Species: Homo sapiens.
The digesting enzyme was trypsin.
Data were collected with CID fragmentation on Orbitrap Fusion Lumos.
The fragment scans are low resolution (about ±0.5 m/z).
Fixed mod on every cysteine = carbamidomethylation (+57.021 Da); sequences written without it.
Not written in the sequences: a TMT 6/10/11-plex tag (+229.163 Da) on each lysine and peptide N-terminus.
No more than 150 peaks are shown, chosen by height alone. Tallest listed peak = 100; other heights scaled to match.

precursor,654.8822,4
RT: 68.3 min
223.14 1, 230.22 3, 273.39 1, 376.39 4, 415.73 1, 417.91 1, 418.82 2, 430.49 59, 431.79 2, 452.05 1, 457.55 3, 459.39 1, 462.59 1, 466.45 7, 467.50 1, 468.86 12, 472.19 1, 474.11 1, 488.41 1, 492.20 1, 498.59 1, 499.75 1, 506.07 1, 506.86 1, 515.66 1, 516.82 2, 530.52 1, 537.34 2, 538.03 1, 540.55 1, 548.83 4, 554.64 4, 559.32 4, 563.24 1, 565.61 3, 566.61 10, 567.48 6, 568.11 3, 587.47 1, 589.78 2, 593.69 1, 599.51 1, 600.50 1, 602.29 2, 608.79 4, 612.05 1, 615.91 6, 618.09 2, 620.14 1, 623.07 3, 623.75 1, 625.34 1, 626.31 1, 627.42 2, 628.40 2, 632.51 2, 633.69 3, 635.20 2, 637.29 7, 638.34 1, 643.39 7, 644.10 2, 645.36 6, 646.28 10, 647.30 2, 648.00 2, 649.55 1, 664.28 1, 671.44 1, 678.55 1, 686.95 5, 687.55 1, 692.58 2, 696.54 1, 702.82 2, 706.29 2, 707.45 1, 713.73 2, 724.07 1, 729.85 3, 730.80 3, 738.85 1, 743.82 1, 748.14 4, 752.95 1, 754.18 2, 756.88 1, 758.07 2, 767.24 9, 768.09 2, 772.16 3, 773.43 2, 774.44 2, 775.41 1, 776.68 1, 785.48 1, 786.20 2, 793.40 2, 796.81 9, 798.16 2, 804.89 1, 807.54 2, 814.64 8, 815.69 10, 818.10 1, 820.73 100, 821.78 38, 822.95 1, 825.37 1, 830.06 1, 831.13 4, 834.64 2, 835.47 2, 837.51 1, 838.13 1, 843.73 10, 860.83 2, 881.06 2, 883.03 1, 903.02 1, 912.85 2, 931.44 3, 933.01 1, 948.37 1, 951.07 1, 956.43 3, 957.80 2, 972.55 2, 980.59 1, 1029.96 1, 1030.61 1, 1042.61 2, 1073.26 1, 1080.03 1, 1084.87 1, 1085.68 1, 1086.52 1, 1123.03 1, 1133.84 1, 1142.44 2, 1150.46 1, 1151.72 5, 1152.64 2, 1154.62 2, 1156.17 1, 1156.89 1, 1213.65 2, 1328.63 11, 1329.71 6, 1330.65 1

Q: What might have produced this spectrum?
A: SLEFSYQEDKPTKK (secure)

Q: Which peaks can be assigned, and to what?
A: 376.39 (y1), 430.49 (b2), 466.45 (y4++), 559.32 (b3), 706.29 (b4), 707.45 (b4 13C), 767.24 (y7++), 793.40 (b5), 831.13 (y8++), 843.73 (b10++), 912.85 (y9++), 956.43 (b6), 1328.63 (b9), 1329.71 (b9 13C)

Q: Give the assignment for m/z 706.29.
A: The peak at m/z 706.29 comes from b4, that is, the first 4 residues (SLEF), charge 1+.

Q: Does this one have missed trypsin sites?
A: Yes: after K13 (1 in all).